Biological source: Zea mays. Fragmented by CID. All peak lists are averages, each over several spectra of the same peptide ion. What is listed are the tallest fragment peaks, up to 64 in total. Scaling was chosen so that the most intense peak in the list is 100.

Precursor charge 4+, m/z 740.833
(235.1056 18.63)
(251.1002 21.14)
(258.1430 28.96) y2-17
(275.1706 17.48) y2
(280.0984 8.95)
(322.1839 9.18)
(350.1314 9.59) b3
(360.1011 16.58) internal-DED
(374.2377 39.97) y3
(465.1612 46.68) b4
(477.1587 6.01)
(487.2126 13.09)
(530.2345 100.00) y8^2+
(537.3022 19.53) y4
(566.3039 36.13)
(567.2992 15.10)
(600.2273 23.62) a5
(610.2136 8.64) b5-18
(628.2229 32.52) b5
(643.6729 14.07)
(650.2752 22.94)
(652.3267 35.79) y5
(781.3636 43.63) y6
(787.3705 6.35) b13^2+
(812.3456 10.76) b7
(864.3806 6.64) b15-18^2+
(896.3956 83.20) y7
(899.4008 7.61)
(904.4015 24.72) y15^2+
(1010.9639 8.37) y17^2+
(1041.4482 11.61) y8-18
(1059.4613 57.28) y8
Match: SDFDYLAQNVYKEDGGVYDEDYVQK
Confidence: 0.99
Lower-ranked matches: -
Modified residues: none | Intensity explained: 79% | Bonds covered: 14 of 24 | Order taken from the database: S1-F3, L6-A7, N9-V10, Y11-E13, D14-V17, Q24-K25